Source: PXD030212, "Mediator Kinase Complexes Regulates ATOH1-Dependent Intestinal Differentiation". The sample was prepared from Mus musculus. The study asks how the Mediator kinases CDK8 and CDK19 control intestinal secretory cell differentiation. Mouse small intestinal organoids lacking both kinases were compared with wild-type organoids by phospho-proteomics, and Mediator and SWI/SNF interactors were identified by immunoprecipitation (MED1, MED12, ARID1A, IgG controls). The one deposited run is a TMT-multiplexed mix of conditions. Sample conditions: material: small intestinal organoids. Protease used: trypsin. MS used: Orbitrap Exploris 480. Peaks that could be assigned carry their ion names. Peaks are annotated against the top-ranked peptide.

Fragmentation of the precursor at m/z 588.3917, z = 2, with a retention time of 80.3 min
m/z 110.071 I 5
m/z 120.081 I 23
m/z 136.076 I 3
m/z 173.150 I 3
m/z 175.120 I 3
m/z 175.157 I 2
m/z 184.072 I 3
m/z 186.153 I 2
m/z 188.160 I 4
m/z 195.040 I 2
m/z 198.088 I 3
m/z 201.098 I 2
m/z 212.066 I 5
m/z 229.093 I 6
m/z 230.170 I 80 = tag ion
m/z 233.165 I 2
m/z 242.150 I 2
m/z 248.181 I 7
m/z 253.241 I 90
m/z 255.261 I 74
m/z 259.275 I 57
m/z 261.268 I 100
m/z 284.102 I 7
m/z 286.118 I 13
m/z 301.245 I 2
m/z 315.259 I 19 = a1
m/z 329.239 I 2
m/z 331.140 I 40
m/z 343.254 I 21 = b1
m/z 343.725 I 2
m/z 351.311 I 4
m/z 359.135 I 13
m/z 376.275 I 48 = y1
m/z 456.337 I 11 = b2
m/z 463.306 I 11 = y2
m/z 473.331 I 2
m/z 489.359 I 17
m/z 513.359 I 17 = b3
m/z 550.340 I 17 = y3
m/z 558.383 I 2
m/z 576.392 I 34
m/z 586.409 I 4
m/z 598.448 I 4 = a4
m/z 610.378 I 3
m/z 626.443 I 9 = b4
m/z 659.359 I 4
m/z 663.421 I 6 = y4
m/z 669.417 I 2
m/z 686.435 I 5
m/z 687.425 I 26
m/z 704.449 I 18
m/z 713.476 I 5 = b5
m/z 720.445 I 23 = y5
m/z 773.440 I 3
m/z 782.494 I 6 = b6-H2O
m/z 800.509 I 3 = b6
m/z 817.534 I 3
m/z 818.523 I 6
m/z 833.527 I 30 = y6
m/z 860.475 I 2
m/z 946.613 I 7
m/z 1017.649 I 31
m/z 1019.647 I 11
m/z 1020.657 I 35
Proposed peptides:
1. [+229.1629]-ILGISSK[+229.1629] - 90%
Monoisotopic mass: 1174.7691 Da
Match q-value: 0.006